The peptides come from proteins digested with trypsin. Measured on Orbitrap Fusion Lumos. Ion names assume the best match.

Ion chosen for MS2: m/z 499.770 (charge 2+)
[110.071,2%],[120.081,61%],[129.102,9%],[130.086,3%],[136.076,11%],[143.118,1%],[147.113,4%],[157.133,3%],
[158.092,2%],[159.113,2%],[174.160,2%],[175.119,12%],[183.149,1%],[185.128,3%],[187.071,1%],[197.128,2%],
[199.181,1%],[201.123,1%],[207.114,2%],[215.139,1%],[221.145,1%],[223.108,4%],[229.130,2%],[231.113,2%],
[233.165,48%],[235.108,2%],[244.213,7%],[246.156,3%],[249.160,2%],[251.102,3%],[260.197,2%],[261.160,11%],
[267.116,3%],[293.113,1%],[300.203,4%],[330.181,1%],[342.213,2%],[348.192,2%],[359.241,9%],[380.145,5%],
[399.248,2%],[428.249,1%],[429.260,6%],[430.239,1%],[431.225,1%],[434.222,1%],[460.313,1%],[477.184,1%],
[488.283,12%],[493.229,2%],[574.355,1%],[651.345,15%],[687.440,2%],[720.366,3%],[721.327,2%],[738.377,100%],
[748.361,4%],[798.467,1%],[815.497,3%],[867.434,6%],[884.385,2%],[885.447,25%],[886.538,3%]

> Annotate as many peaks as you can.
- F immonium, 120.081
- Y immonium, 136.076
- LA-CO internal, 157.133
- y1-NH3, 158.092
- y1, 175.119
- LA internal, 185.128
- FS-CO internal, 207.114
- SY-CO internal, 223.108
- y2-NH3, 229.130
- a2, 233.165
- FS internal, 235.108
- y2, 246.156
- SY internal, 251.102
- b2, 261.160
- YE internal, 293.113
- b3-H2O, 330.181
- y3-NH3, 342.213
- b3, 348.192
- y3, 359.241
- SYE internal, 380.145
- y7-H2O^2, 434.222
- y4, 488.283
- SYEL internal, 493.229
- y5, 651.345
- y6-H2O, 720.366
- y6, 738.377
- y7-H2O, 867.434
- y7, 885.447

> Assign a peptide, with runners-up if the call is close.
LFSYELAR (firm)